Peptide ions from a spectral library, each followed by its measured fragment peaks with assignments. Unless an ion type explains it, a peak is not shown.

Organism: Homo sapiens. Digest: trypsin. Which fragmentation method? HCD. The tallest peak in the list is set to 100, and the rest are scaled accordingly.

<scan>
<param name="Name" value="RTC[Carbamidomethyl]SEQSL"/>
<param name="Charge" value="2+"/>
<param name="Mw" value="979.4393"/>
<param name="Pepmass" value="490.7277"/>
<masses>101.071 102.055 132.102 199.072 201.124 217.082 219.134 308.630 317.635 329.183 416.176 418.188 425.181 459.213 477.225 481.723 487.210 505.220 606.268 634.263 734.327 762.322 821.359 831.343 832.332 849.354</masses>
<heights>11 7 42 8 10 4 58 8 7 8 10 21 11 4 5 6 6 24 16 100 22 97 17 19 11 40</heights>
<ion>"imm. Q" "imm. E" "y1" "int(SE-18)" "y2-18" "int(SE)" "y2" "b5-18(2+)" "b5(2+)" "y3-18" "b7-18(2+)" "b3" "b7(2+)" "y4-17" "a4" "precursor-18(2+)" "b4-18" "b4" "a5" "b5" "a6" "b6" "a7" "b7-18" "b7-17" "b7"</ion>
</scan>
Assignment confidence: confident

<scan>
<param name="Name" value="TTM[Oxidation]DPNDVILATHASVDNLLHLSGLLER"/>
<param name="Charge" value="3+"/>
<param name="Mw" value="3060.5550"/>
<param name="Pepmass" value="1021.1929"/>
<masses>175.119 203.103 263.070 465.166 674.385 787.469 887.487 924.529 938.011 953.829 973.528 999.861 1015.190 1030.072 1037.613 1086.614 1136.148 1193.659 1250.685 1264.742 1299.210 1356.724 1430.242 1565.869</masses>
<heights>13 11 19 33 19 21 13 30 15 19 33 11 14 48 17 50 22 10 12 12 100 43 13 11</heights>
<ion>"y1" "b2" "int(M[Oxidation]D)" "b4" "y6" "y7" "y16(2+)" "y8" "y17(2+)" "y26(3+)" "y18(2+)" "precursor-64(3+)" "precursor-18(3+)" "y19(2+)" "y9" "y20(2+)" "y21(2+)" "y22(2+)" "y23(2+)" "y11" "y24(2+)" "y25(2+)" "y26(2+)" "y14"</ion>
</scan>
Assignment confidence: confident

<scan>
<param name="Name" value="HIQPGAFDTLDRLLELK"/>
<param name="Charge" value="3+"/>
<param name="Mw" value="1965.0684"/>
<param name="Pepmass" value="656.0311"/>
<masses>223.156 242.150 251.151 260.197 361.199 379.210 386.259 550.839 604.322 650.360 733.385 745.916 746.417 771.511 789.427 794.443 849.467 849.963 853.949 858.472 866.417 910.491 910.992 915.013 1100.670 1215.697 1587.873</masses>
<heights>79 7 68 43 64 23 7 18 8 7 6 8 8 7 9 92 47 100 50 30 11 13 16 15 9 7 7</heights>
<ion>"a2" "int(IQ)" "b2" "y2" "b3-18" "b3" "y6(2+)" "y9(2+)" "b6" "precursor-17(3+)" "b7-18" "y13(2+)" "y13(2+) iso1" "y6" "b14(2+)" "y14(2+)" "y15-18(2+)" "y15-17(2+)" "b15(2+)" "y15(2+)" "b8" "b16(2+)" "b16(2+) iso1" "y16(2+)" "y9" "y10" "y14"</ion>
</scan>
Assignment confidence: confident

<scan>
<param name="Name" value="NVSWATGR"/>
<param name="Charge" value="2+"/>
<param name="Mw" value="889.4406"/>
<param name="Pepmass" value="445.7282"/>
<masses>159.092 175.119 186.124 214.119 404.226 590.306 677.338</masses>
<heights>6 23 69 17 19 24 100</heights>
<ion>"imm. W" "y1" "a2" "b2" "y4" "y5" "y6"</ion>
</scan>
Assignment confidence: confident